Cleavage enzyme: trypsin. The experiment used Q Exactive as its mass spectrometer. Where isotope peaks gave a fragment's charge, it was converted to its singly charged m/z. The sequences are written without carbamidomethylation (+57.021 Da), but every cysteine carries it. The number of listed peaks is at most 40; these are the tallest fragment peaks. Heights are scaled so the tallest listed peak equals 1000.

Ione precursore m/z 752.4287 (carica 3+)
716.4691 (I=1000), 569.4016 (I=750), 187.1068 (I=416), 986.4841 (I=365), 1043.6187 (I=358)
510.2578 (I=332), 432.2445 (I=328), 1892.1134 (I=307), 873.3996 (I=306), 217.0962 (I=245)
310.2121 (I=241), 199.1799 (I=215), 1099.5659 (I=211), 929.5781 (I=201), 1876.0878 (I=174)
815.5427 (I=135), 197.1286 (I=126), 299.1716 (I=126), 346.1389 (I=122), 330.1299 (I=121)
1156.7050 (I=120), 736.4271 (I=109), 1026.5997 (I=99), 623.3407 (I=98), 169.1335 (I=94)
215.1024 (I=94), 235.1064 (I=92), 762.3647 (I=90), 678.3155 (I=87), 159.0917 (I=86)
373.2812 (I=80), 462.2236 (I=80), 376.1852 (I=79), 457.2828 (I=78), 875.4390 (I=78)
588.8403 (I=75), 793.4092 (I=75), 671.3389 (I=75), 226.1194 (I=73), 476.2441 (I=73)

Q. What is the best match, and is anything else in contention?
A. FSEPPLSDLLLNNVFPVLIK
Match probability: 0.99

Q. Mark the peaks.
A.
716.4691 y6
569.4016 y5
986.4841 b9
1043.6187 y9
510.2578 internal-PPLSD
1892.1134 y17
873.3996 b8
217.0962 b2-H2O
310.2121 internal-PVL
1099.5659 b10
929.5781 y8
815.5427 y7
197.1286 internal-PV
346.1389 b3-H2O
1156.7050 y10
1026.5997 y9-NH3
623.3407 internal-PPLSDL
169.1335 internal-PV-CO
235.1064 b2
373.2812 y3
457.2828 internal-FPVL
671.3389 b6